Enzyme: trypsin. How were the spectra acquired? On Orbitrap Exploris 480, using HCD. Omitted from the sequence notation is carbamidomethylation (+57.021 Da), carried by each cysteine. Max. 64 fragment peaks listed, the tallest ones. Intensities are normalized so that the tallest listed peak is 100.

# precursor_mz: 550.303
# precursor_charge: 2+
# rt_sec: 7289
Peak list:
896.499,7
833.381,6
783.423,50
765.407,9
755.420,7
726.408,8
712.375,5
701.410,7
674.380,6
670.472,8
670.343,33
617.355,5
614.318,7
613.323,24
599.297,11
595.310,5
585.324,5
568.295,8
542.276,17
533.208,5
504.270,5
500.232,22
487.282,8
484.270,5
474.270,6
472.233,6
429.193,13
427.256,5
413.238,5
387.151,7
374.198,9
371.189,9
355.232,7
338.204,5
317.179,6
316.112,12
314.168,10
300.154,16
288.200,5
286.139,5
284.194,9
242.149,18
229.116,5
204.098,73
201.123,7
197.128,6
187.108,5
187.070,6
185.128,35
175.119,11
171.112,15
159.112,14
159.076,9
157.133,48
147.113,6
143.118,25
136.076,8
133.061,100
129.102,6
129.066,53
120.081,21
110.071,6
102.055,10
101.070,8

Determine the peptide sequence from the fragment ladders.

The precursor at m/z 550.303, charge 2+, has a neutral mass of 1098.591 Da.

y series, C-terminal end first, starting from the mass of water plus a proton (19.018):
y ion 133.061: +114.043 = maybe N, or G + G
y ion 204.098: +71.037 = A
y ion 317.179: +113.081 = L/I
y ion 374.198: +57.019 = G
y ion 487.282: +113.084 = L/I
From the last y ion up to MH+: 612.32 = a gap of unknown composition

The b series goes from the N-terminus, and its starting value is a proton (1.007):
b2 185.128: +184.121 = a gap that fits A + L/I (order open)
b3 300.154: +115.026 = D
b4 371.189: +71.035 = A
b5 500.232: +129.043 = E
b6 613.323: +113.091 = L/I
b7 726.408: +113.085 = L/I
b8 783.423: +57.015 = G
b9 896.499: +113.076 = L/I
Delta mass, final b ion to full peptide (MH+ minus water): 185.09 = a gap that fits A + N, or G + Q (order open)

Together the steps give {184.121}DAELLGLA{114.043}, with each open stretch written as its mass. Each L may be isoleucine.

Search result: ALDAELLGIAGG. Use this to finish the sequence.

184.121 = AL (calculated 184.121)
114.043 = GG (calculated 114.043)
Total: 1098.592 Da calculated, 1098.591 Da from the precursor.

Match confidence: very strong
Ions assigned:
mz,ion
101.07,internal AG-28
102.06,imm E
129.07,internal AG
133.06,y2
143.12,internal LG-28
157.13,a2
159.08,internal DA-28
171.11,internal LG
185.13,b2
187.07,internal DA
201.12,internal LD-28
204.10,y3
229.12,internal LD
242.15,internal GIA
284.19,internal LLG
300.15,b3
314.17,internal AEL
316.11,internal DAE
317.18,y4
355.23,internal LGIA
371.19,b4
374.20,y5
413.24,internal ELLG
429.19,internal LDAE
487.28,y6
500.23,b5
585.32,a6
595.31,b6-18
613.32,b6
726.41,b7
755.42,a8
765.41,b8-18
783.42,b8
896.50,b9